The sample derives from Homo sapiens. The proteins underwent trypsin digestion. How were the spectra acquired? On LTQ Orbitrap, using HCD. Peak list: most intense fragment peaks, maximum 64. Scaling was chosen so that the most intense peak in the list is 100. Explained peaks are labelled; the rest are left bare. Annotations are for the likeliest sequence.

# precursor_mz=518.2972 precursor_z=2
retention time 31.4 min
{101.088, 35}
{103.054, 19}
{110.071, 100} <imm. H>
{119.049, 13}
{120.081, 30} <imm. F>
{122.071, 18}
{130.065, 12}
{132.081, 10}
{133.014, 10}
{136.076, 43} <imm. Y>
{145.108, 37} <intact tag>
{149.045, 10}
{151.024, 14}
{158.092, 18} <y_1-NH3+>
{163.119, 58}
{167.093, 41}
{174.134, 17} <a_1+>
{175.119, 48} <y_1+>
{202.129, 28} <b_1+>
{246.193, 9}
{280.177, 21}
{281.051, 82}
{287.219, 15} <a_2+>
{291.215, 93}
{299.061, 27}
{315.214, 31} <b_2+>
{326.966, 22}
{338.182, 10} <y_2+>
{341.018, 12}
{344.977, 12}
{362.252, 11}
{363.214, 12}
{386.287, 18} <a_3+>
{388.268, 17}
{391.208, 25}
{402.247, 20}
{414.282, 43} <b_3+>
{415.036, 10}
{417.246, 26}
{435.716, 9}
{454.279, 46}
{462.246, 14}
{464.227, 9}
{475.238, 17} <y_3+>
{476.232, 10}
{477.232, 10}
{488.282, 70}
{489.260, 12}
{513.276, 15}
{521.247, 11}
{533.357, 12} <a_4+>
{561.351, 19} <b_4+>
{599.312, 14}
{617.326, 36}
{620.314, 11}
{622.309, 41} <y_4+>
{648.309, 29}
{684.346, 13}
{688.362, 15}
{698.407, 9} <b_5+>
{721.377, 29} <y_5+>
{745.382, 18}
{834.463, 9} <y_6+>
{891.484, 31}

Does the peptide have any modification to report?
Yes, list an iTRAQ 4-plex tag on the N-terminus.

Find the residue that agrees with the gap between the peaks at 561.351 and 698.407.
The difference is 137.056, which corresponds to histidine (H), residue mass 137.059.

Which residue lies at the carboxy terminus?
R, that is, arginine.

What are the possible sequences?
(+144.10)-GIVFHYR 0.99

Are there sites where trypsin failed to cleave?
None were missed.

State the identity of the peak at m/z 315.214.
Peak m/z 315.214 -> b_2+: the first 2 residues (GI), charge 1+.

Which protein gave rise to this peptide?
Aggrecan core protein (ACAN, P16112), residues 152 to 158.